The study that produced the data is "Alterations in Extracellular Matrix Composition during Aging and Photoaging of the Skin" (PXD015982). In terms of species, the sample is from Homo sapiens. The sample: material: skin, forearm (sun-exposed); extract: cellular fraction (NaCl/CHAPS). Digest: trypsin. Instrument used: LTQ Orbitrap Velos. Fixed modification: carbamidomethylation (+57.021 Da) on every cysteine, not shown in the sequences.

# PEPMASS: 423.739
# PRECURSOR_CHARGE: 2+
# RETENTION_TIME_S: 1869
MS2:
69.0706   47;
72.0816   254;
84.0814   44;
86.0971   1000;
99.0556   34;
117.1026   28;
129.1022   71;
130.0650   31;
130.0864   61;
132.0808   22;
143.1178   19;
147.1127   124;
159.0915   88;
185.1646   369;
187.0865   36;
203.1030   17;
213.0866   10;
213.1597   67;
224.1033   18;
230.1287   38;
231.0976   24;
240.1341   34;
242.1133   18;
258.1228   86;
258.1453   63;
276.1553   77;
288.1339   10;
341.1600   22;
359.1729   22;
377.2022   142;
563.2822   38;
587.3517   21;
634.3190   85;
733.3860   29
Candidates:
1) IVAWTEK (prob. 0.99)
Formula: C40H63N9O11; Calculated mass: 845.4647 Da; Backbone bonds with an ion: 6 of 6; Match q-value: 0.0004; Protein's organism: Homo sapiens; Order not shown by the fragments: none
Fragment ions:
| m/z | ion |
|---|---|
| 72.0816 | V immonium |
| 84.0814 | K-NH3 immonium |
| 86.0971 | L/I immonium |
| 129.1022 | y1-H2O |
| 130.0864 | y1-NH3 |
| 147.1127 | y1 |
| 159.0915 | W immonium |
| 185.1646 | a2 |
| 203.1030 | TE-CO internal |
| 213.0866 | TE-H2O internal |
| 213.1597 | b2 |
| 230.1287 | AW-CO internal |
| 231.0976 | TE internal |
| 258.1228 | AW internal |
| 258.1453 | y2-H2O |
| 276.1553 | y2 |
| 288.1339 | WT internal |
| 341.1600 | AWT-H2O internal |
| 359.1729 | AWT internal |
| 377.2022 | y3 |
| 563.2822 | y4 |
| 634.3190 | y5 |
| 733.3860 | y6 |